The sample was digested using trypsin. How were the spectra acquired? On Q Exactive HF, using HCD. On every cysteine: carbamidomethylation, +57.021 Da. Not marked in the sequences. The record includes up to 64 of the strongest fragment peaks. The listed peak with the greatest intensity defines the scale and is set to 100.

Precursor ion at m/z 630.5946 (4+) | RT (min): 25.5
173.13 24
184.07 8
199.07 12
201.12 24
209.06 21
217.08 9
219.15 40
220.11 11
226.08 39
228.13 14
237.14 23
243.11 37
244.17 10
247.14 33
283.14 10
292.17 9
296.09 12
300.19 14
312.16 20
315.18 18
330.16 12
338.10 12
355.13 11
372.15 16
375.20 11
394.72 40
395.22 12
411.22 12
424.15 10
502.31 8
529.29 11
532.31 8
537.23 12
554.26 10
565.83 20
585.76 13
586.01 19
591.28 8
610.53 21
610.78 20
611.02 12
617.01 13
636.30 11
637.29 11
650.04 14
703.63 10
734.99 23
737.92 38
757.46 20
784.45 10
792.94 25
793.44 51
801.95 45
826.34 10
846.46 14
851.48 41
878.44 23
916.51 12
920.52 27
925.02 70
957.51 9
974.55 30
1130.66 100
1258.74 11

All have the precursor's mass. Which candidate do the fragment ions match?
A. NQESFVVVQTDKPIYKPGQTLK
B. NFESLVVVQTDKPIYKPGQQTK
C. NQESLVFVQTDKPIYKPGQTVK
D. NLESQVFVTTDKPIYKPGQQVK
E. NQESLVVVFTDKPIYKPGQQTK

Answer: C
How many b and y ions does each candidate match? 2 for A, 1 for B, 15 for C, 8 for D and 6 for E.

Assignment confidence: near certain
Interpreted peaks: 532.31 = y5, 315.18 = y6²⁺, 757.46 = y7, 920.52 = y8, 1130.66 = y10, 565.83 = y10²⁺, 737.92 = y13²⁺, 801.95 = y14²⁺, 851.48 = y15²⁺, 925.02 = y16²⁺, 617.01 = y16³⁺, 974.55 = y17²⁺, 650.04 = y17³⁺, 243.11 = b2, 372.15 = b3, 792.94 = y14-H2O²⁺, 793.44 = y14-NH3²⁺, 916.51 = y16-NH3²⁺, 226.08 = b2-NH3, 355.13 = b3-NH3, 554.26 = b5-H2O, 173.13 = SL-CO internal, 199.07 = ES-H2O internal, 201.12 = SL internal, 217.08 = ES internal, 219.15 = VF-CO internal, 228.13 = VQ internal, 247.14 = VF internal, 283.14 = PGQ internal, 292.17 = YK internal, 300.19 = SLV internal, 312.16 = ESL-H2O internal, 330.16 = ESL internal, 375.20 = FVQ internal, 502.31 = KPIY internal